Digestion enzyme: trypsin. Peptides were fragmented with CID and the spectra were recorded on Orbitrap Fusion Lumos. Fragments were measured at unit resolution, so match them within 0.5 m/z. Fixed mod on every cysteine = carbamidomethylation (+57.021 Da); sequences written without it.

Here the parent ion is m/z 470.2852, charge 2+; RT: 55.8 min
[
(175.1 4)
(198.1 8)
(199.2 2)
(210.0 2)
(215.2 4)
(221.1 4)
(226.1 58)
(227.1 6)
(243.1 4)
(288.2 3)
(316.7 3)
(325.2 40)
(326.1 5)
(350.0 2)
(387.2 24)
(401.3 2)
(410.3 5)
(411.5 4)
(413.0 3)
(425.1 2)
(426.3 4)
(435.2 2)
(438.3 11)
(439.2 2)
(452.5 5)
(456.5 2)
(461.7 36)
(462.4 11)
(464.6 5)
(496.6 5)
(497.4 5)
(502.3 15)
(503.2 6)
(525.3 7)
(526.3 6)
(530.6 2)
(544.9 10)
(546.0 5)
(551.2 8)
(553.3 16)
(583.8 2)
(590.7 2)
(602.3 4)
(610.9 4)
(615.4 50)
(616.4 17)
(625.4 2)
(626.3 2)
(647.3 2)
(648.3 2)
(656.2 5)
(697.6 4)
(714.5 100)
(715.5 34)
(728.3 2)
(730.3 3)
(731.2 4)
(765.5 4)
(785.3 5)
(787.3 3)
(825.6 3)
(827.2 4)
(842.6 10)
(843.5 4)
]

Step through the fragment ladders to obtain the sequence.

Converting the precursor at m/z 470.2852 (2+) to neutral mass gives 938.556 Da.

y series (read from the C-terminus; start 19.018, water plus a proton):
y1 175.1: +156.1 = R
y2 288.2: +113.1 = L/I
y3 387.2: +99.0 = V
y4 502.3: +115.1 = D
y5 615.4: +113.1 = L/I
y6 714.5: +99.1 = V
y7 842.6: +128.1 = K/Q
Remaining mass between the last y ion and MH+: 97.0 = P

The b series goes from the N-terminus, and its starting value is a proton (1.007):
b2 226.1: +225.1 = a gap that fits K/Q + P (order open)
b3 325.2: +99.1 = V
b4 438.3: +113.1 = L/I
b5 553.3: +115.0 = D
b7 765.5: +212.2 = a gap that fits D + P, or L/I + V (order open)
From the final b ion to the whole peptide (MH+ minus water): 156.1 = R

The match is the peptide PQVIDVIR. Its calculated mass is 938.555 Da. The masses do not tell L from I or K from Q, so that choice is not read from the ladders.

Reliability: 99%
Peak identities: y6 (714.5) | b2 (226.1) | y5 (615.4) | b3 (325.2) | parent-H2O++ (461.7) | y6 isotope (715.5) | y3 (387.2) | y5 isotope (616.4) | b5 (553.3) | y4 (502.3) | b4 (438.3) | y7 (842.6) | a2 (198.1) | a5 (525.3) | y4 isotope (503.2) | a4 (410.3) | b7 (765.5) | y7 isotope (843.5) | y1 (175.1) | y2 (288.2) | b4 isotope (439.2)